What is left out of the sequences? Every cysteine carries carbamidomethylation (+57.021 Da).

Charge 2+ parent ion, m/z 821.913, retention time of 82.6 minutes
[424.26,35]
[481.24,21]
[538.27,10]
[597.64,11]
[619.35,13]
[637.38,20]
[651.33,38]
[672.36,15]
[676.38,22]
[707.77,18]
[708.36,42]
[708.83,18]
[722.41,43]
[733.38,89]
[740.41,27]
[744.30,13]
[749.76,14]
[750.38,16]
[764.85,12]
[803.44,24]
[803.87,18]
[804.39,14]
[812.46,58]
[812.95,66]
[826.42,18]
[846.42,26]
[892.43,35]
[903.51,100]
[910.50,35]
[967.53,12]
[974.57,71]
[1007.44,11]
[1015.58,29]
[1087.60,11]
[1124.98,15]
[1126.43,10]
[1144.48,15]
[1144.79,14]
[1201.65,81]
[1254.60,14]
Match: GGGGGGVGGLAGLGGGGGFGPK - very high
Modified residues: none
Chemical formula: C70H111N23O23
Monoisotopic mass: 1641.8223 Da
Backbone bonds with an ion: 11 of 21
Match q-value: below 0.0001
Protein match: Uncharacterized protein (AB1Y20_010063, A0AB34K7U1)
Position in protein: 509-530
Observed mass: 1641.811 Da
Order not fixed by the main ion series: G5-V7, G16-K22
Peaks accounted for:
- y11, 903.51
- y9, 733.38
- y15, 1201.65
- y12, 974.57
- precursor-H2O++, 812.95
- b11-H2O, 722.41
- y18++, 708.36
- b10-H2O, 651.33
- b13-H2O, 892.43
- b13, 910.50
- b7-H2O, 424.26
- b11, 740.41
- y10, 846.42
- y8, 676.38
- b8-H2O, 481.24
- y14, 1144.79
- y7, 619.35
- y20++, 764.85
- b14, 967.53
- y13, 1087.60
- b9-H2O, 538.27

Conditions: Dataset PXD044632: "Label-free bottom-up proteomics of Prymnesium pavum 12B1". The biological material was derived from Prymnesium parvum. Sample conditions: strain: 12B1; material: lyophilized cell pellet; extract: tryptic peptides (urea/SDS lysate). Enzyme used for proteolysis: trypsin. Instrument: Orbitrap Fusion; fragmentation: CID. Expect fragment mass errors of up to 0.5 m/z.